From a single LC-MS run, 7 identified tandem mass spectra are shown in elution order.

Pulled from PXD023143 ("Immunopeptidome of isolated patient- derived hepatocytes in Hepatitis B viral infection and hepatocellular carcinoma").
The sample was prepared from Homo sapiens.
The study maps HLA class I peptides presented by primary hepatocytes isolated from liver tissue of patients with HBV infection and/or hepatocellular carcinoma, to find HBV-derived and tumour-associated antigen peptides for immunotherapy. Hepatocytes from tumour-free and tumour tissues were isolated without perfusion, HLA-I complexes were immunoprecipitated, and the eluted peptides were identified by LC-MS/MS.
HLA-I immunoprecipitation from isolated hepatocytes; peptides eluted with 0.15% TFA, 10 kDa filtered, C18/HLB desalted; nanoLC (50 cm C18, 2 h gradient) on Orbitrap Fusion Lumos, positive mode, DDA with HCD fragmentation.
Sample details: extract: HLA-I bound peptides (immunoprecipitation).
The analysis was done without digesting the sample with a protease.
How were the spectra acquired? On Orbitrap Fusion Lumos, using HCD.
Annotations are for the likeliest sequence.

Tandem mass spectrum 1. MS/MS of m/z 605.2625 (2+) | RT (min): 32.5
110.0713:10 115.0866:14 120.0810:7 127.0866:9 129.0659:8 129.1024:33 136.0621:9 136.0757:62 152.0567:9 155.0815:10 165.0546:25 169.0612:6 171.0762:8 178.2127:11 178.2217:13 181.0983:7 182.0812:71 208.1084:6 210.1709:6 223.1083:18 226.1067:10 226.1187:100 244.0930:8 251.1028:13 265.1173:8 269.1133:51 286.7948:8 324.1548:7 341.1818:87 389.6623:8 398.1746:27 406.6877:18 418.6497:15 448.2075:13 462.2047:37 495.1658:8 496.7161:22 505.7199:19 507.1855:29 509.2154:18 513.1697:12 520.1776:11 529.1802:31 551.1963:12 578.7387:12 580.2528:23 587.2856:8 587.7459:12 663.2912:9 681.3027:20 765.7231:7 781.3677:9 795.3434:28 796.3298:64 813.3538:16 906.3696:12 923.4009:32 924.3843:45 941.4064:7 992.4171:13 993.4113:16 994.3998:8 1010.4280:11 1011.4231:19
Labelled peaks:
110.07 → immonium H
136.08 → immonium Y
182.08 → y1
208.11 → b2-18
226.12 → b2
244.09 → DQ internal
251.10 → y2-18
269.11 → y2
398.17 → b7-18^2
462.20 → b8-18^2
505.72 → b9-18^2
509.22 → b4-17
580.25 → b5-17
681.30 → b6-17
795.34 → b7-18
796.33 → b7-17
813.35 → b7
923.40 → b8-18
924.38 → b8-17
941.41 → b8
1010.43 → b9-18
1011.42 → b9-17
Candidate: QPYHATDQSY (highly likely, 90%)
Calculated monoisotopic mass: 1208.5098 Da | Bond coverage: 4 of 9 | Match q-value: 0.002 | Residues the ladder does not order: Q1-P2, Y3-D7

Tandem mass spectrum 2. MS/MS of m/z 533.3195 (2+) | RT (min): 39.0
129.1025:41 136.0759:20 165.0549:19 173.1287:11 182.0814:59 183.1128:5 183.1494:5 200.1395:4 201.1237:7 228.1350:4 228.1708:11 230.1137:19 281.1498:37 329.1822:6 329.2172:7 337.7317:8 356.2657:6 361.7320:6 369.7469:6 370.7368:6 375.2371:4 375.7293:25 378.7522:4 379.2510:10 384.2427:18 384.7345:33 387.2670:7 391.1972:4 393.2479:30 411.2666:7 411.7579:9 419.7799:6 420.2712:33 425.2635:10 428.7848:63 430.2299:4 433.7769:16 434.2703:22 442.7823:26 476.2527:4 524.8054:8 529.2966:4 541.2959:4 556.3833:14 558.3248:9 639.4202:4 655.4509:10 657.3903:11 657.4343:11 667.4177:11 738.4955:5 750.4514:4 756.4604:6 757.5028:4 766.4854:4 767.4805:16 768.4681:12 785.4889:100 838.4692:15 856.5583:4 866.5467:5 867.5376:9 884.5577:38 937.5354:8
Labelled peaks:
136.08 → immonium Y
173.13 → SL-28 internal
182.08 → y1
183.11 → SL-18 internal
200.14 → QV-28 internal
201.12 → SL internal
228.14 → QV internal
228.17 → b2
230.11 → TQ internal
281.15 → y2
329.18 → TQV internal
329.22 → b6^2
356.27 → b3
384.24 → b7-18^2
384.73 → b7-17^2
391.20 → y3-18
393.25 → b7^2
430.23 → SLTQ internal
433.78 → b8-18^2
434.27 → b8-17^2
442.78 → b8^2
524.81 → precursor-17^2
556.38 → b5
639.42 → b6-18
657.43 → b6
767.48 → b7-18
768.47 → b7-17
785.49 → b7
838.47 → y7
856.56 → a8
866.55 → b8-18
867.54 → b8-17
884.56 → b8
937.54 → y8
Candidate: KVKSLTQVY (almost certain, 99%)
Calculated monoisotopic mass: 1064.6230 Da | Bond coverage: 7 of 8 | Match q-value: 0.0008 | Residues the ladder does not order: S4-L5

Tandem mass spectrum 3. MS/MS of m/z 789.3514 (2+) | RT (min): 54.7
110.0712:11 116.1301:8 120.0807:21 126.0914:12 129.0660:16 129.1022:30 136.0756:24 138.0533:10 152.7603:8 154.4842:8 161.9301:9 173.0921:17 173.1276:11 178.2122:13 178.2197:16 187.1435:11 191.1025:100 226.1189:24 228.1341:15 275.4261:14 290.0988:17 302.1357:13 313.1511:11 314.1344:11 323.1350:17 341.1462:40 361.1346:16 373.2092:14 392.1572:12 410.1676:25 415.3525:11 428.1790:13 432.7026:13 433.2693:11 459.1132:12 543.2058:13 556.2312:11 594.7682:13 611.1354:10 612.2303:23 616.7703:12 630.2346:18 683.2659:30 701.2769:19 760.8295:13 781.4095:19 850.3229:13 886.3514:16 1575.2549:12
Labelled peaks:
173.09 → y2-18
191.10 → y2
226.12 → a3
290.10 → SSD internal
302.14 → SDV internal
313.15 → a4
323.14 → b4-18
341.15 → b4
361.13 → ASSD internal
373.21 → y4-18
410.17 → b5-18
428.18 → b5
543.21 → b6
612.23 → b7-18
630.23 → b7
683.27 → b8-18
701.28 → b8
886.35 → b10
Candidate: [-17.0265]-QAASSDSAQGSDVSLTA (highly likely, 90%)
Calculated monoisotopic mass: 1576.6853 Da | Bond coverage: 7 of 16 | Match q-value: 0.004 | Residues the ladder does not order: Q1-S4, Q9-G10, S11-L15, T16-A17

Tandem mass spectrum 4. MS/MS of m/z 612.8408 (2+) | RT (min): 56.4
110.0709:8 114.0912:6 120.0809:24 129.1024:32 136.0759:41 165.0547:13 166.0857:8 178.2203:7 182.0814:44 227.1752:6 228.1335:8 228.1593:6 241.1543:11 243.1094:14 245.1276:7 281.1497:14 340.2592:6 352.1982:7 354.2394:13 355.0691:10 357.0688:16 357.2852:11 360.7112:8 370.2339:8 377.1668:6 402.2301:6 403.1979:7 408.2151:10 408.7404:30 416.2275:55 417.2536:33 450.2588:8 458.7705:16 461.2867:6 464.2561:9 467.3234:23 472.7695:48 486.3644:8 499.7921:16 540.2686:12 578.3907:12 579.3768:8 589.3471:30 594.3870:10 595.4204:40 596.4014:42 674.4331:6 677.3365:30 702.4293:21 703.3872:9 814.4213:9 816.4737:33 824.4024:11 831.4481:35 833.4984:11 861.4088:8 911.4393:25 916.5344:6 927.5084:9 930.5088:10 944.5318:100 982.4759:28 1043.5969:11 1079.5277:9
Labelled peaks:
110.07 → immonium H
136.08 → immonium Y
182.08 → y1
281.15 → y2
408.74 → b7^2
461.29 → b4
464.26 → b8-17^2
472.77 → b8^2
589.35 → b5
674.43 → a6
702.43 → b6
703.39 → PLHQIN internal
816.47 → b7
916.53 → a8
927.51 → b8-17
944.53 → b8
1043.60 → b9
Candidate: IPLHQINQVY (almost certain, 99%)
Calculated monoisotopic mass: 1223.6663 Da | Bond coverage: 6 of 9 | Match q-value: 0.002 | Residues the ladder does not order: I1-H4

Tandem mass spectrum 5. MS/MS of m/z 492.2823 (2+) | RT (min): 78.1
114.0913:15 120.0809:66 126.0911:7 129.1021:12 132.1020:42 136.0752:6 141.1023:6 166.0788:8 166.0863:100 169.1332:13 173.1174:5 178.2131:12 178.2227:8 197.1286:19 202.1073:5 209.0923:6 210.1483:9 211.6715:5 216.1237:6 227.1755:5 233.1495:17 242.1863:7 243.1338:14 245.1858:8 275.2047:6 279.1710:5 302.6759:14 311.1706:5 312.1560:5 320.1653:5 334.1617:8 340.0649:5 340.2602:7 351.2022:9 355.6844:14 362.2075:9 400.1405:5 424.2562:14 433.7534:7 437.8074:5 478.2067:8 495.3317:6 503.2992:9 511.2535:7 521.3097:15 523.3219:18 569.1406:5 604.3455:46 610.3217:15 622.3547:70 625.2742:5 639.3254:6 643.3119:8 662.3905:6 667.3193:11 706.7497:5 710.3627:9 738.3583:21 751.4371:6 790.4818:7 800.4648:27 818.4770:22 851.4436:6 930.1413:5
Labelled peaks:
120.08 → immonium F
166.09 → y1
169.13 → PV-28 internal
197.13 → PV internal
209.09 → b2
242.19 → LK internal
302.68 → b6-18^2
351.20 → b7-18^2
362.21 → y3
503.30 → b5-18
521.31 → b5
604.35 → b6-18
622.35 → b6
662.39 → y6
790.48 → a8
800.46 → b8-18
818.48 → b8
Candidate: [-17.0265]-QPLKATPVF (almost certain, 98%)
Calculated monoisotopic mass: 982.5488 Da | Bond coverage: 5 of 8 | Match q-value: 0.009 | Residues the ladder does not order: Q1-P2, K4-A5, P7-V8

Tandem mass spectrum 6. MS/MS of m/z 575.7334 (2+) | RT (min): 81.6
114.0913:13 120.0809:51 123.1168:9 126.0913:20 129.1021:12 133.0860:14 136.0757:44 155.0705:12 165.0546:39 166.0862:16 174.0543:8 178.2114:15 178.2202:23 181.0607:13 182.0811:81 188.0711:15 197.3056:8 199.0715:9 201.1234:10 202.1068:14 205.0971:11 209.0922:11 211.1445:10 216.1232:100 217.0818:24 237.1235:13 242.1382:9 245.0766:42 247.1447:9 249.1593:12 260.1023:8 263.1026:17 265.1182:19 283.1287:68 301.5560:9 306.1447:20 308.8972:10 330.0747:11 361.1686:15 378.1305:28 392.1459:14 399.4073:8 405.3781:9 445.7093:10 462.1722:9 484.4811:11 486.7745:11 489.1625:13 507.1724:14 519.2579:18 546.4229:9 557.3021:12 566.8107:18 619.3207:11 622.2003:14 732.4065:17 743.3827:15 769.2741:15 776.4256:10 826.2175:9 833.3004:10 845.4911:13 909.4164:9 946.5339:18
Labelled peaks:
120.08 → immonium F
136.08 → immonium Y
182.08 → y1
217.08 → a2
245.08 → b2
265.12 → y2-18
283.13 → y2
378.13 → FDD internal
392.15 → b3
489.16 → b4-18
507.17 → b4
622.20 → b5
769.27 → b6
Candidate: DEFDDFVTY (almost certain, 99%)
Calculated monoisotopic mass: 1149.4502 Da | Bond coverage: 7 of 8 | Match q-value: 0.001 | Residues the ladder does not order: D1-E2

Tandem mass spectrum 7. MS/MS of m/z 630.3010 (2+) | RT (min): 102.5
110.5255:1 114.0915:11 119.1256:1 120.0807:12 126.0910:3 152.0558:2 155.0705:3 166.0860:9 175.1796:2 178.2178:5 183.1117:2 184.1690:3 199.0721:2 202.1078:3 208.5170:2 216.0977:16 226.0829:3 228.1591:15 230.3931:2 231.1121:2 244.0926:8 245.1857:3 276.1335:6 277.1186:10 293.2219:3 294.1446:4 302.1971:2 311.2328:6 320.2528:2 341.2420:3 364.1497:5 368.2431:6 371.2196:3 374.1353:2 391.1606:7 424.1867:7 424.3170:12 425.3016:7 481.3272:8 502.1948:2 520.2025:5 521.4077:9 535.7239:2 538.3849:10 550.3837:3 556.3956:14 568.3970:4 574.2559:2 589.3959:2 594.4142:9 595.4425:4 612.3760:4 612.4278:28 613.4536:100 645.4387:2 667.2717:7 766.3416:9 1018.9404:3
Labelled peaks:
120.08 → immonium F
166.09 → y1
216.10 → a2
226.08 → b2-18
244.09 → b2
276.13 → y2-18
277.12 → y2-17
294.14 → y2
364.15 → y3-17
374.14 → b3-17
391.16 → b3
424.19 → FEF internal
502.19 → b4-18
520.20 → b4
667.27 → b5
766.34 → b6
Candidate: NEFEFVLSQF (almost certain, 99%)
Calculated monoisotopic mass: 1258.5870 Da | Bond coverage: 7 of 9 | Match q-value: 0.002 | Residues the ladder does not order: N1-E2, L7-S8